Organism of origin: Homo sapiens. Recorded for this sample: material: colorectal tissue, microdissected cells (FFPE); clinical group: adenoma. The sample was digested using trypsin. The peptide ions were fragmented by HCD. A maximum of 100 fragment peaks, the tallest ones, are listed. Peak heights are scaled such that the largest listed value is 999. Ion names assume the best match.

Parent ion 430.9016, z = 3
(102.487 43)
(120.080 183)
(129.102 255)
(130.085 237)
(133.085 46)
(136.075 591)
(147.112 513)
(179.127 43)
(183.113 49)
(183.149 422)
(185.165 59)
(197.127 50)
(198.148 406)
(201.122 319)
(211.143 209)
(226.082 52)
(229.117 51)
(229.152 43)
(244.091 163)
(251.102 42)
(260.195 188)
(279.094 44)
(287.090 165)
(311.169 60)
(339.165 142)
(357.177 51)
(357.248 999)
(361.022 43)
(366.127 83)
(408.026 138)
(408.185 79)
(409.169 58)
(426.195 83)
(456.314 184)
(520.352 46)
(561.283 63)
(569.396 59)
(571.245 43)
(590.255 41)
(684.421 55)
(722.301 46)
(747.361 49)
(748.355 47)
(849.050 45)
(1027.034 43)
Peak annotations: 129.102 y1-H2O+, 130.085 y1-NH3+, 136.075 immonium Y, 147.112 y1+, 179.127 y3++, 183.113 internal-LS-H2O, 183.149 internal-PL-CO, 197.127 internal-VP, 201.122 internal-LS, 211.143 internal-PL, 226.082 b2-H2O+, 229.117 internal-DL, 244.091 b2+, 251.102 internal-SY, 260.195 y2+, 279.094 internal-YD, 339.165 b3-H2O+, 357.177 b3+, 357.248 y3+, 366.127 internal-SYD, 426.195 b4-H2O+, 456.314 y4+, 569.396 y5+, 684.421 y6+, 722.301 b6+
Proposed sequence: ENLSYDLVPLK
Assignment confidence: 99%
Next best: n/a
Modified residues: none
Monoisotopic mass: 1289.6867 Da
Mass error: -2.9 ppm
From protein: Heat shock protein 105 kDa (HSPH1, Q92598)
Location: 85-95
Order not fixed by the main ion series: E1-N2, S4-Y5